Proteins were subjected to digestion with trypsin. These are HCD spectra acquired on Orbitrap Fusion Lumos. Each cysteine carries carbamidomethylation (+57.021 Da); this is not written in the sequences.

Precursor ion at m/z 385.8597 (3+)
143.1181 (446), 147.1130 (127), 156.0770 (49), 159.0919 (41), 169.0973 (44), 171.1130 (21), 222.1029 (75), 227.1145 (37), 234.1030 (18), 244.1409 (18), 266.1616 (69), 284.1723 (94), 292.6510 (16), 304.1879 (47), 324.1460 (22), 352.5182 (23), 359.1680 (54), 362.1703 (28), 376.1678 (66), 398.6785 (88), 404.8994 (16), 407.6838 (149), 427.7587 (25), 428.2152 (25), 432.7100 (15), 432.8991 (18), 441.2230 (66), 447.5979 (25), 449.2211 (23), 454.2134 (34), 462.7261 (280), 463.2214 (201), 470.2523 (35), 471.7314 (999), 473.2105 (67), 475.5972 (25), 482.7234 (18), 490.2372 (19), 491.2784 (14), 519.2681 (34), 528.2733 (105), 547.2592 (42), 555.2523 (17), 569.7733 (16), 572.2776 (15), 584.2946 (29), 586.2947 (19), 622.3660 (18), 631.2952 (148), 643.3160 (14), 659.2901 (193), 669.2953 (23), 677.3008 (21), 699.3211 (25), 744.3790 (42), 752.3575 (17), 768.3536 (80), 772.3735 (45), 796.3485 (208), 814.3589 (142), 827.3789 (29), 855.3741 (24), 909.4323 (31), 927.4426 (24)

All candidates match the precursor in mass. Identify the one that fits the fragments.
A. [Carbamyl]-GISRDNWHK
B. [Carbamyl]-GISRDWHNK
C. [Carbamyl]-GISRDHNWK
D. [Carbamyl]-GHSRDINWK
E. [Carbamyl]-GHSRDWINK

[Carbamyl]-GISRDNWHK (A).

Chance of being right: 85%
Ions assigned: 147.11 = y1 | 159.09 = imm W | 227.11 = y3-NH3²⁺ | 244.14 = internal SR | 266.16 = y2-H2O | 284.17 = y2 | 292.65 = y4²⁺ | 324.15 = internal WH | 352.52 = y8³⁺ | 359.17 = internal SRD | 428.22 = y6²⁺ | 462.73 = y7-H2O²⁺ | 463.22 = y7-NH3²⁺ | 470.25 = y3 | 471.73 = y7²⁺ | 473.21 = internal SRDN | 519.27 = y8-H2O²⁺ | 528.27 = y8²⁺ | 555.25 = b5-NH3 | 572.28 = b5 | 584.29 = y4 | 669.30 = b6-NH3 | 699.32 = y5 | 855.37 = b7-NH3